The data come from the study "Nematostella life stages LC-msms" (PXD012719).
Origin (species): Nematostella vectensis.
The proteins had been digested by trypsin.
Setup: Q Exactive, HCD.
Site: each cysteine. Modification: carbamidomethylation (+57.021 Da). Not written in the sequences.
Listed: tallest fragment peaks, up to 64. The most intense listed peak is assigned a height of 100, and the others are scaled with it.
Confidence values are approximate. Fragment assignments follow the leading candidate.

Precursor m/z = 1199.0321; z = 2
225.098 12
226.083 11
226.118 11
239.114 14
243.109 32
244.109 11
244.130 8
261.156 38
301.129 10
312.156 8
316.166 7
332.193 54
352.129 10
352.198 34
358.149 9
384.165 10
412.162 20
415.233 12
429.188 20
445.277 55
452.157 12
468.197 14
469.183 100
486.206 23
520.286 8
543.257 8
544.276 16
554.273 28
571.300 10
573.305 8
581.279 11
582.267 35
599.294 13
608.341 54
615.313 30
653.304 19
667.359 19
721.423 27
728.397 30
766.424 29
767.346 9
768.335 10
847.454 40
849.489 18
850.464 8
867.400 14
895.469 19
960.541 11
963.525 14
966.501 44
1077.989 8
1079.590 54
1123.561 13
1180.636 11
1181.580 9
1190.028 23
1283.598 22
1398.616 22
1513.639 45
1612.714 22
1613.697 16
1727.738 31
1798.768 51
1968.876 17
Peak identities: 261.156 (y(2) +NK); 332.193 (y(3) +A); 445.277 (y(4) +L); 608.341 (y(5) +Y); 721.423 (y(6) +L); 849.489 (y(8) +GA); 963.525 (y(9) +N); 1123.561 (y(10) +C); 1283.598 (y(11) +C); 1398.616 (y(12) +D); 1513.639 (y(13) +D); 1612.714 (y(14) +V); 1727.738 (y(15) +D); 1798.768 (y(16) +A); 1968.876 (y(18) +GI); 1077.989 (y(19)²⁺ +W); 243.109 (b(2) +QN); 429.188 (b(3) +W); 486.206 (b(4) +G); 599.294 (b(5) +I); 244.130 (y(2)-NH3); 225.098 (b(2)-H2O); 226.083 (b(2)-NH3); 412.162 (b(3)-NH3); 468.197 (b(4)-H2O); 469.183 (b(4)-NH3); 581.279 (b(5)-H2O); 582.267 (b(5)-NH3); 653.304 (b(6)-NH3); 767.346 (b(7)-H2O); 768.335 (b(7)-NH3); 867.400 (b(8)-NH3); 571.300 (a(5)); 1190.028 (precursor-H2O²⁺); 244.109 (internal WG); 301.129 (internal NW); 358.149 (internal NWG)
Candidates, best first:
1. QNWGIADVDDCCNGALYLANK (secure, 99%)
Formula: C101H153N29O35S2 | Mass error: -1.2 ppm | Matched intensity: 64% | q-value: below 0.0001 | Protein match: Peptidase S9 prolyl oligopeptidase catalytic domain-containing protein (NEMVEDRAFT_v1g163628, A7RWV1) | Organism: Nematostella vectensis | Residues the ladder does not order: Q1-N2, G14-A15, N20-K21